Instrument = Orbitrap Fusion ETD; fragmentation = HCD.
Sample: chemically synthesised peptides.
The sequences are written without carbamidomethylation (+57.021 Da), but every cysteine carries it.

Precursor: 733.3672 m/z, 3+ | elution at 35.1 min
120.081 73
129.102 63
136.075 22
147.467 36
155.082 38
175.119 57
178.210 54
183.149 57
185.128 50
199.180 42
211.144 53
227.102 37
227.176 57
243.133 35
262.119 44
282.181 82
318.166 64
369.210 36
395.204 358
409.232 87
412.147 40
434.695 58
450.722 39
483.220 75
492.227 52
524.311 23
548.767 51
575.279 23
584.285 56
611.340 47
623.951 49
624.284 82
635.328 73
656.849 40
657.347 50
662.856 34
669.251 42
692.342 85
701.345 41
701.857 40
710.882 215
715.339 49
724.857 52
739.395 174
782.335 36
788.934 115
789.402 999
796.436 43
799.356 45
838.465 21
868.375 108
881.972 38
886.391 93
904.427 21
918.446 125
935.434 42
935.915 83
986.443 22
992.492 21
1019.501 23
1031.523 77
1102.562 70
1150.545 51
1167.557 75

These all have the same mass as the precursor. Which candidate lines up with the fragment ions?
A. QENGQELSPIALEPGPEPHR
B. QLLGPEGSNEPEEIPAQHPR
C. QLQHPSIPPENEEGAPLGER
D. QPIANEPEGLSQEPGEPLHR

A, peptide QENGQELSPIALEPGPEPHR. b and y ions matched in the spectrum: 14 for A, 2 for B, 1 for C and 3 for D.

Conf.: firm, 99%
What each peak is: 155.08 is int. PG, 175.12 is y1, 183.15 is int. PI-CO, 185.13 is int. IA, 211.14 is int. PI, 227.10 is int. EP, 243.13 is int. EL, 282.18 is int. PIA, 318.17 is y5++, 369.21 is int. SPIA, 395.20 is y7++, 409.23 is y3, 412.15 is b4-NH3, 450.72 is y8-H2O++, 524.31 is int. PIALE, 635.33 is y5, 656.85 is y12++, 657.35 is y12++ M+1, 669.25 is b6-NH3, 692.34 is y6, 782.34 is b7-NH3, 789.40 is y7, 799.36 is b7, 868.38 is b8-H2O, 886.39 is b8, 918.45 is y8, 1031.52 is y9, 1102.56 is y10, 1150.55 is b11-NH3, 1167.56 is b11